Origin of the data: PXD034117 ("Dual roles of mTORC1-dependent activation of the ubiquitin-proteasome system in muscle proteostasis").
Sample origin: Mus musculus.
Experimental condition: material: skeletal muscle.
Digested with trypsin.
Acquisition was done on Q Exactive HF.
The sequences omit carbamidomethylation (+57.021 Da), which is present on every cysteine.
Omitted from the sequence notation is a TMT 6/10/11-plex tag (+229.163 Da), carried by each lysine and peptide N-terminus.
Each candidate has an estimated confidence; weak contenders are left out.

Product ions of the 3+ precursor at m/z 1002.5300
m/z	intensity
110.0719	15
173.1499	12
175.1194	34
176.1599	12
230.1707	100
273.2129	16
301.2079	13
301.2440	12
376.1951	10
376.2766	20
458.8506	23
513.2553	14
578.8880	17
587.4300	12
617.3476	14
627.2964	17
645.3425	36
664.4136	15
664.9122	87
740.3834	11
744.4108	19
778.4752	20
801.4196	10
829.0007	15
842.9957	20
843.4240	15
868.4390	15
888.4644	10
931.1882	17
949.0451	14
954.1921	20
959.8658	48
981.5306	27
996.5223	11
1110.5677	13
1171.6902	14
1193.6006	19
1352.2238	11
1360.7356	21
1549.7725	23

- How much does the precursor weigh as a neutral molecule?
  Mass (neutral) 3004.568 Da, computed as (m/z − 1.00728) × 3.

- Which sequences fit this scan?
  KKM[Oxidation]EGDLNEM[Oxidation]EIQLNHSNR, near certain, 99%

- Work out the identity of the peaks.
  110.0719 → H immonium
175.1194 → y1
230.1707 → cleaved tag
376.1951 → y3
513.2553 → y4
587.4300 → b1
627.2964 → y5
740.3834 → y6
868.4390 → y7
981.5306 → y8
996.5223 → precursor-H2O(3+)
1110.5677 → y9
1193.6006 → y10-CH4SO
1549.7725 → y13-CH4SO

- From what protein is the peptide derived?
  Myosin-2 (Myh2, G3UW82), residues 1623 to 1641 (shared; other genes: 1).

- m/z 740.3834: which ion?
  You are looking at y6 at m/z 740.3834, which corresponds to the last 6 residues (LNHSNR), charge 1+.

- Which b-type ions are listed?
  b1.